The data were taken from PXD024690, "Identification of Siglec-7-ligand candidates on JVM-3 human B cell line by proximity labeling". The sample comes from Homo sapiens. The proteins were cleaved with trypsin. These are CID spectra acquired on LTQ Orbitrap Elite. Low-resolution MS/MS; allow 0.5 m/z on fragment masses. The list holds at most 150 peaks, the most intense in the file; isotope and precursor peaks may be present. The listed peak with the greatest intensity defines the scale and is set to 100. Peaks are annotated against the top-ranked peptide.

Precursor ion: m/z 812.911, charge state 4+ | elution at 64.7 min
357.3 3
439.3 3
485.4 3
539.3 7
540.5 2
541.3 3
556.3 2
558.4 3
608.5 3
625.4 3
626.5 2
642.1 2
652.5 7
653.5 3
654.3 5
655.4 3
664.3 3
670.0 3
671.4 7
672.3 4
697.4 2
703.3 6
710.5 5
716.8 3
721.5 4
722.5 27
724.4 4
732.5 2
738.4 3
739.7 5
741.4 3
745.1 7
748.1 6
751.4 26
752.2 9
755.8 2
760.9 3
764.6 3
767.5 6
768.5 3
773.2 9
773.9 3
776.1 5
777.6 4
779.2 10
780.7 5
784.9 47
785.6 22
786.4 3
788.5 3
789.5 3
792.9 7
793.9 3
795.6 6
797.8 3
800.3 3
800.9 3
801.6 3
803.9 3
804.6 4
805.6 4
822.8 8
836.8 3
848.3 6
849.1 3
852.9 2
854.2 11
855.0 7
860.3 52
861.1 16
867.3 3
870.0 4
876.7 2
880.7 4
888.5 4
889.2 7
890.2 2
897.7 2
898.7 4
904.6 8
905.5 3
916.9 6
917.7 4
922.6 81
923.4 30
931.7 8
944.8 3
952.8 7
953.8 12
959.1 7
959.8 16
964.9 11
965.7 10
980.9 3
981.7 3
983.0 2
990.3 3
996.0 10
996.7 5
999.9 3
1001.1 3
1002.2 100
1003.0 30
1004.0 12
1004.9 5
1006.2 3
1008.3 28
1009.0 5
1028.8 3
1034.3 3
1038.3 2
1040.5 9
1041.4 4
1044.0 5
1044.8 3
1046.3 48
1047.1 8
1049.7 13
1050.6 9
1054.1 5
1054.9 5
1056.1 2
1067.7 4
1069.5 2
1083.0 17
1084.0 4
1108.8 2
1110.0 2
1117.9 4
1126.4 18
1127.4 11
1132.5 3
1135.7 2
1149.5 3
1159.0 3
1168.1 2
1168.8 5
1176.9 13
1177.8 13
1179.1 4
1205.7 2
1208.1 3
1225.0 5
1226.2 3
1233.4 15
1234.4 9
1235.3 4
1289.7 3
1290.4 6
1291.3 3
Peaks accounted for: -
Suggested sequence: not identified
Measured neutral mass: 3247.615 Da